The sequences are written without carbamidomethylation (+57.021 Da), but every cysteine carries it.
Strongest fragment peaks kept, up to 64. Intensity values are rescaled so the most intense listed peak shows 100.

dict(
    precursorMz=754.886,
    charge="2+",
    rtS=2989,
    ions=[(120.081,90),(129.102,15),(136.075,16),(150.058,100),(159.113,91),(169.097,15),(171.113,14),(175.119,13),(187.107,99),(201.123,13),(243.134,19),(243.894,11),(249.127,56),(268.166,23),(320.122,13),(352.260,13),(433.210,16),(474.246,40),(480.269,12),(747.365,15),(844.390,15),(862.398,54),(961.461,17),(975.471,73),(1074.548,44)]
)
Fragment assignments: y1 +M 150.058, y2 +V 249.127, b2 +LG 171.113, b4 +FD 433.210, b7 +EGK 747.365, b8 +D 862.398, b9 +I 975.471, b10 +V 1074.548, b8-H2O 844.390, int VS-CO 159.113, int VS-H2O 169.097, int VS 187.107, int GFD 320.122, immonium F 120.081
Assignment: LGFDEGKDIVVSVM [almost certain, 99%]
Modifications: none
Calculated monoisotopic mass: 1507.7592 Da
Share of listed intensity explained: 78%

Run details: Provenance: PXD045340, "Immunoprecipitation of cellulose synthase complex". Sample: Arabidopsis thaliana. Recorded for this sample: material: seedlings; genotype: expressing LTi6b-GFP; treatment: control bait LTi6b-GFP; time: 10 days old; extract: GFP-Trap immunoprecipitation, on-bead trypsin digest. Protease: trypsin. MS/MS on Q Exactive, fragmentation by HCD.